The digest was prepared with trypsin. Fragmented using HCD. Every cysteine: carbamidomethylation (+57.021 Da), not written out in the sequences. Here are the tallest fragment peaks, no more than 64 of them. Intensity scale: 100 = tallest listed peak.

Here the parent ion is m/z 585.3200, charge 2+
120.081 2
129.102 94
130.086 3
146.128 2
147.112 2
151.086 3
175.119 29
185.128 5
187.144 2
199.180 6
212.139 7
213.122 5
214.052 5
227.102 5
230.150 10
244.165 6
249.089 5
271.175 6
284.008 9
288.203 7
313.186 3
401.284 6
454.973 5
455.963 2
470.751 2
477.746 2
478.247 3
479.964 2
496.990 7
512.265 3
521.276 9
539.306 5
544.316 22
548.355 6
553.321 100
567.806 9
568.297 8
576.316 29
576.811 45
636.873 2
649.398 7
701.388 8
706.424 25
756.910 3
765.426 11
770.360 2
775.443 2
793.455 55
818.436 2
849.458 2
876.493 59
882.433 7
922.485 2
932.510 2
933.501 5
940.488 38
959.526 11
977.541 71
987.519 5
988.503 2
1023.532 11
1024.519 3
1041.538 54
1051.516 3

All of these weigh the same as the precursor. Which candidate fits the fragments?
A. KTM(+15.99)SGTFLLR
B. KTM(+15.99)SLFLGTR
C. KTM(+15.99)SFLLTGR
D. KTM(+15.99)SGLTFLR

Answer: A (KTM(+15.99)SGTFLLR).

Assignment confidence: confident
Fragment ions:
- 120.081: imm(F)
- 175.119: y1
- 212.139: b2-H2O
- 213.122: b2-NH3
- 230.150: b2
- 249.089: int TM(+15.99)
- 271.175: y2-NH3
- 288.203: y2
- 313.186: b3-CH4SO
- 401.284: y3
- 470.751: y8(2+)
- 512.265: y9-H2O(2+)
- 521.276: y9(2+)
- 548.355: y4
- 553.321: prec-CH4SO(2+)
- 576.316: prec-H2O(2+)
- 576.811: prec-NH3(2+)
- 649.398: y5
- 706.424: y6
- 775.443: y7-H2O
- 793.455: y7
- 818.436: b8-CH4SO
- 876.493: y8-CH4SO
- 882.433: b8
- 922.485: y8-H2O
- 940.488: y8
- 977.541: y9-CH4SO
- 1023.532: y9-H2O
- 1024.519: y9-NH3
- 1041.538: y9